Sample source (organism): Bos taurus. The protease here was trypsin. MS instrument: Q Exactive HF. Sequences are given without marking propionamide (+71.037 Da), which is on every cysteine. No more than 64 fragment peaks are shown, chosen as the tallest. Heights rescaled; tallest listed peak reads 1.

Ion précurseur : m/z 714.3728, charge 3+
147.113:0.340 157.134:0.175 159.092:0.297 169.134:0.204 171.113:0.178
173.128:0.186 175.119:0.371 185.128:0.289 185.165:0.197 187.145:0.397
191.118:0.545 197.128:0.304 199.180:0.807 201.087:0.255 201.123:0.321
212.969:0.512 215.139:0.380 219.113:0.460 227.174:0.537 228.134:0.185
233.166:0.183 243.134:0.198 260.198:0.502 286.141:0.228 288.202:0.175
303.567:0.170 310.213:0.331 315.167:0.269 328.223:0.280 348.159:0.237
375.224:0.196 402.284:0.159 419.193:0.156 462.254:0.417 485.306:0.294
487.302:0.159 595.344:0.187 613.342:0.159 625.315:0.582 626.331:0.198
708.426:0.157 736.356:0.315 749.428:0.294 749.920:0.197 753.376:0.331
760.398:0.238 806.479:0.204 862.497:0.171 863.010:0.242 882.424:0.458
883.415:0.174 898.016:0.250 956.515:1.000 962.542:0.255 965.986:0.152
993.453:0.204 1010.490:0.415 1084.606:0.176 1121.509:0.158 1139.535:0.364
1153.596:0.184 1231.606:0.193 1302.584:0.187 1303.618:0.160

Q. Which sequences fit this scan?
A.
1) LLTIVADLYEQEQYSDLK, firm, 99%

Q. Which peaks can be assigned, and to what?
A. 147.113: y1; 260.198: y2; 375.224: y3; 462.254: y4; 625.315: y5; 753.376: y6; 882.424: y7; 1010.490: y8; 1139.535: y9; 1302.584: y10; 227.174: b2; 328.223: b3; 736.356: y6-NH3; 993.453: y8-NH3; 1121.509: y9-H2O; 310.213: b3-H2O; 708.426: b7-H2O; 199.180: a2; 286.141: int. VAD
Probable second peptide in the scan: AFEALLSNIVKPVASDIQAR (3+, m/z 714.74): 175.119: y1; 219.113: b2; 419.193: b4; 487.302: y4; 760.398: y7; 956.515: y9; 1084.606: y10